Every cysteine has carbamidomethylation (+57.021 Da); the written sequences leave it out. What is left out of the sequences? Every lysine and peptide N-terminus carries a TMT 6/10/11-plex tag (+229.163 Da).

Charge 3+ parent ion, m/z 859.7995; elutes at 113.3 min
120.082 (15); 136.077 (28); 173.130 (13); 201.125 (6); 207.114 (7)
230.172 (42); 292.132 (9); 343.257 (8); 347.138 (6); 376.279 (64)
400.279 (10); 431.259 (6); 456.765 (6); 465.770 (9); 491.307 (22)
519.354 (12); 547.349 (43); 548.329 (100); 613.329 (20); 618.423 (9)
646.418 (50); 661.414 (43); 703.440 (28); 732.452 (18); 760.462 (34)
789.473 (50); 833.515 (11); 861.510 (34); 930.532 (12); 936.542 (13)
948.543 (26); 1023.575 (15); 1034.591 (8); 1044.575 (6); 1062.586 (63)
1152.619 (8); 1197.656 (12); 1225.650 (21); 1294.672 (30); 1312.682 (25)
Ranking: {"LGFVGGTSNYSIESFGAIGDK": 0.99}
Elemental formula: C111[13C]8H183N25[15N]2O36
Intensity explained: 94%
Bond coverage: 20 of 20
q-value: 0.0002
From protein: Urocanate reductase (Dhaf_3960, B8FSI5)
Residues: 178-198
Protein's organism: Desulfitobacterium hafniense
Precursor neutral mass: 2576.377 Da
Order taken from the database: none
Fragment annotation:
mz,ion
120.082,F immonium
136.077,Y immonium
173.130,SI-CO internal
201.125,SI internal
230.172,cleaved tag
292.132,SFG internal
343.257,b1
376.279,y1
400.279,b2
491.307,y2
519.354,a3
547.349,b3
548.329,y3
618.423,a4
646.418,b4
661.414,y4
703.440,b5
732.452,y5
760.462,b6
789.473,y6
833.515,a7
861.510,b7
930.532,b8-H2O
936.542,y7
948.543,b8
1023.575,y8
1034.591,a9
1044.575,b9-H2O
1062.586,b9
1152.619,y9
1197.656,a10
1225.650,b10
1294.672,b11-H2O
1312.682,b11

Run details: The sample under study is from Desulfitobacterium hafniense DCB-2. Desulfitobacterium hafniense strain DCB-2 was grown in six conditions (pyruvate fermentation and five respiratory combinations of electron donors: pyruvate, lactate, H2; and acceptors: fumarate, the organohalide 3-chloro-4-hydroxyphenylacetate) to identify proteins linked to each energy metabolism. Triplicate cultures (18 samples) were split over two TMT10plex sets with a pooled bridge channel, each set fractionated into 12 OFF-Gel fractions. Experimental condition: strain: DCB-2; material: cells; extract: OFF-Gel peptide fraction; fraction: 02. Peptides were generated by digestion with trypsin. The mass spectrometer used was Orbitrap Fusion Lumos, with HCD as the fragmentation method.